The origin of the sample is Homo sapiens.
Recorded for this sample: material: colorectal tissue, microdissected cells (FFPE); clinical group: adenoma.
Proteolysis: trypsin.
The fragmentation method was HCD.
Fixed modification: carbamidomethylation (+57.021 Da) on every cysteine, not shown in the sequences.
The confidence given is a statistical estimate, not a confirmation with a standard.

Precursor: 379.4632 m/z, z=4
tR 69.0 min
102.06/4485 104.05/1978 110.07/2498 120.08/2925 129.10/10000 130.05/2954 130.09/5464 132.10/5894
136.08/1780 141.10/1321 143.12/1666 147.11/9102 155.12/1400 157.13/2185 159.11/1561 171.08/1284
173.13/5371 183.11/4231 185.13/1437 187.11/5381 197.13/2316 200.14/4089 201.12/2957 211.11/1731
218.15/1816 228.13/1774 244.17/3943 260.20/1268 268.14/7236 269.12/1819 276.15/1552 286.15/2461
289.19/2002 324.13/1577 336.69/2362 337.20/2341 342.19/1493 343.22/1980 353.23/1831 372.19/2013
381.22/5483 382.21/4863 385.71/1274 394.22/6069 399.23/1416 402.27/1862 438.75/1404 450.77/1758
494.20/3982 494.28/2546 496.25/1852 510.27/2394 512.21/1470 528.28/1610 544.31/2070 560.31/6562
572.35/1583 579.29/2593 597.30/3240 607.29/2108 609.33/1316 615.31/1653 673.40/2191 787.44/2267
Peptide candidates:
  ERLESLNIQREK (prob. 0.99)
PTMs: none | Precursor mass error: +1.6 ppm | Protein match: Eukaryotic translation initiation factor 3 subunit A (EIF3A, Q14152) | Residues: 580-591 | Protein's organism: Homo sapiens | Measured neutral mass: 1513.824 Da | Stretches of unproven order: E1-R2, Q9-R10
Peak labels: 102.06 a1; 129.10 y1-H2O; 130.09 y1-NH3; 147.11 y1; 173.13 internal-SL-CO; 183.11 internal-SL-H2O; 200.14 internal-LN-CO; 201.12 internal-SL; 228.13 internal-LN; 268.14 b2-H2O; 269.12 b2-NH3; 276.15 y2; 286.15 b2; 337.20 y5++; 381.22 b3-H2O; 382.21 b3-NH3; 385.71 y6-NH3++; 394.22 y6++; 399.23 b3; 450.77 y7++; 494.28 y8++; 510.27 b4-H2O; 528.28 b4; 560.31 y4; 597.30 b5-H2O; 615.31 b5; 673.40 y5; 787.44 y6